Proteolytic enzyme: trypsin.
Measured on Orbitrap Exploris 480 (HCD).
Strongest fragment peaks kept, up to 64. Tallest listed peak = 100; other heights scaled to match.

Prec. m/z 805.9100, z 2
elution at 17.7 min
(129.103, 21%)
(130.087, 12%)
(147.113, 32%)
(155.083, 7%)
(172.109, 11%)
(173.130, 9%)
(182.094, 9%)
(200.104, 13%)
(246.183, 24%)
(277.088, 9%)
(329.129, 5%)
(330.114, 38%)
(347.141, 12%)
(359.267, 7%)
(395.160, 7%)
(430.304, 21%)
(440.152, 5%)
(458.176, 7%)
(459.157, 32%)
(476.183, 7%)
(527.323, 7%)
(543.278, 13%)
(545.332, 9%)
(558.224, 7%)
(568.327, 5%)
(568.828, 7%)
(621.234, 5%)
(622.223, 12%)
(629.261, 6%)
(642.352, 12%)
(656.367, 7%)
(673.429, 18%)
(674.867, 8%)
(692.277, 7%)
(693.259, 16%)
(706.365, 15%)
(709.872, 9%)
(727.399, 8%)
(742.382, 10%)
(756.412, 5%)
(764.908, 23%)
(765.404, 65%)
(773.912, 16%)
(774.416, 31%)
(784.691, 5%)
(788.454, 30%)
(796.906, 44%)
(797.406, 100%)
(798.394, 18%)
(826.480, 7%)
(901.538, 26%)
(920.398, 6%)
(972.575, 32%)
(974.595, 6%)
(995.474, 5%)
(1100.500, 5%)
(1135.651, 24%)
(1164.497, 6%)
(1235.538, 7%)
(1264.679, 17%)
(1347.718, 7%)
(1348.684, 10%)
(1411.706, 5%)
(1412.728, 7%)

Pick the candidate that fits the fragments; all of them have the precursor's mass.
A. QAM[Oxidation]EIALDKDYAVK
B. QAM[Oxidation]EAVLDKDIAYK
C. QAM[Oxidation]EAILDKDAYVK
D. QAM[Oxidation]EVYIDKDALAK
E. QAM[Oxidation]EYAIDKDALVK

It is E, QAM[Oxidation]EYAIDKDALVK. Matching b and y ions: 10 for A, 9 for B, 10 for C, 9 for D and 17 for E.

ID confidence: 99%
What each peak is:
* 129.103 = y1-H2O
* 130.087 = y1-NH3
* 147.113 = y1
* 172.109 = a2
* 182.094 = b2-H2O
* 200.104 = b2
* 246.183 = y2
* 277.088 = int M[Oxidation]E
* 329.129 = b3-H2O
* 330.114 = b3-NH3
* 347.141 = b3
* 359.267 = y3
* 430.304 = y4
* 440.152 = int M[Oxidation]EY
* 458.176 = b4-H2O
* 459.157 = b4-NH3
* 476.183 = b4
* 527.323 = y5-H2O
* 545.332 = y5
* 568.327 = y10++
* 568.828 = y10++ iso1
* 621.234 = b5-H2O
* 622.223 = b5-NH3
* 673.429 = y6
* 692.277 = b6-H2O
* 693.259 = b6-NH3
* 706.365 = y12++
* 773.912 = precursor-CH4SO++
* 788.454 = y7
* 796.906 = precursor-H2O++
* 797.406 = precursor-NH3++
* 901.538 = y8
* 920.398 = b8-H2O
* 972.575 = y9
* 1135.651 = y10
* 1164.497 = b10-NH3
* 1235.538 = b11-NH3
* 1264.679 = y11
* 1347.718 = y12-CH4SO
* 1411.706 = y12